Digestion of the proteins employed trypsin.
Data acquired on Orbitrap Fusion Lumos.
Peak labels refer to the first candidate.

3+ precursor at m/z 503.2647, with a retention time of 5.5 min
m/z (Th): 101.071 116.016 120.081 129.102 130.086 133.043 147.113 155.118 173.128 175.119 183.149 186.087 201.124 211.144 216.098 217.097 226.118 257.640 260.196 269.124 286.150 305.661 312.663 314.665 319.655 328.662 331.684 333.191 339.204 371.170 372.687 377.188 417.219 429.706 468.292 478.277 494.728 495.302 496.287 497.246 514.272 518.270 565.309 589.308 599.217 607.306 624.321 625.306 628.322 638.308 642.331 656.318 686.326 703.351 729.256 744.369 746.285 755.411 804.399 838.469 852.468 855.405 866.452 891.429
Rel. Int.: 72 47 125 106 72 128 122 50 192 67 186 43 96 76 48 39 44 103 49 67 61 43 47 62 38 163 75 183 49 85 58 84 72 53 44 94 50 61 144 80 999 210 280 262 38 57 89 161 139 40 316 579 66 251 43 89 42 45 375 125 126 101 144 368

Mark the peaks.
175.119 -> y(1) | 417.219 -> y(3) | 514.272 -> y(4) | 257.640 -> y(4) 2+ | 642.331 -> y(5) | 755.411 -> y(6) | 852.468 -> y(7) | 286.150 -> b(2) | 496.287 -> b(4) | 656.318 -> b(5) | 328.662 -> b(5) 2+ | 377.188 -> b(6) 2+ | 866.452 -> b(7) | 497.246 -> y(4)-NH3 | 625.306 -> y(5)-NH3 | 269.124 -> b(2)-NH3 | 478.277 -> b(4)-H2O | 638.308 -> b(5)-H2O | 319.655 -> b(5)-H2O 2+ | 468.292 -> a(4) | 628.322 -> a(5) | 183.149 -> int. PL-CO | 211.144 -> int. PL | 226.118 -> int. QP | 339.204 -> int. PLQ | 101.071 -> Imm-Q | 133.043 -> Imm-C(cam)

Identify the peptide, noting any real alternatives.
ERPLC[Carbamidomethyl]PLQPQNR (confidence 99%)

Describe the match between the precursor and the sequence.
The calculated m/z equals 503.2648; accordingly, the error equals -0.2 ppm.

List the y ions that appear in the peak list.
y1, y3, y4, y5, y6 and y7.

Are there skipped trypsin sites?
There are none.

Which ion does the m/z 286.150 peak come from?
m/z: 286.150 | Ion: b(2) | Description: the first 2 residues (ER), charge 1+